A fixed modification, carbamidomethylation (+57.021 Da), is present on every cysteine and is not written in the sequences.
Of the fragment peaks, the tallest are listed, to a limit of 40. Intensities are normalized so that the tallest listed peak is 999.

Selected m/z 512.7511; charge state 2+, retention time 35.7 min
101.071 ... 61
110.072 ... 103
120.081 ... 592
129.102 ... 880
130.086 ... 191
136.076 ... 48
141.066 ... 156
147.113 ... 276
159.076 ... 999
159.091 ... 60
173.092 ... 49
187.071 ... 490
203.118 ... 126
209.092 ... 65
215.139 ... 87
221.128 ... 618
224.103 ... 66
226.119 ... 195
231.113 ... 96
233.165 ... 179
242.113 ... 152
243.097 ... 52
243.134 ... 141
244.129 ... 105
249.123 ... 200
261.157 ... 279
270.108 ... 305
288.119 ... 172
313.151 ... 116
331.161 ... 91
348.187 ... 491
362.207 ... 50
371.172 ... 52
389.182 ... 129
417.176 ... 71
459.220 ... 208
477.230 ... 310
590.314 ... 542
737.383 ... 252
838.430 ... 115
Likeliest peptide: DATFLESNK [almost certain, 99%]
Modifications: none
Elemental formula: C44H69N11O17
Theoretical neutral mass: 1023.4873 Da
Error: +0.3 ppm
Explained intensity: 83%
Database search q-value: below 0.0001
From protein: Hephaestin (Heph, Q9Z0Z4)
Position in protein: 954-962
Protein's organism: Mus musculus
Residues the ladder does not order: D1-A2
Assigned peaks:
147.11 → y1
261.16 → y2
348.19 → y3
477.23 → y4
590.31 → y5
737.38 → y6
838.43 → y7
187.07 → b2
288.12 → b3
129.10 → y1-18
130.09 → y1-17
244.13 → y2-17
331.16 → y3-17
459.22 → y4-18
270.11 → b3-18
417.18 → b4-18
159.08 → a2
173.09 → int. AT
215.14 → int. LE-28
221.13 → int. TF-28
231.11 → int. TF-18
243.13 → int. LE
249.12 → int. TF
362.21 → int. TFL
120.08 → imm. F

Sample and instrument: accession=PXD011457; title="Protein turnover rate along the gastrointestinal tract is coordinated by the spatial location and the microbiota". Sample source (organism): Mus musculus. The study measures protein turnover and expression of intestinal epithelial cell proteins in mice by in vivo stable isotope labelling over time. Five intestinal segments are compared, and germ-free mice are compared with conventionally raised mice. The sample: fraction: SAX fraction pH 11. Enzyme used for proteolysis: trypsin. Method used for fragmentation: HCD.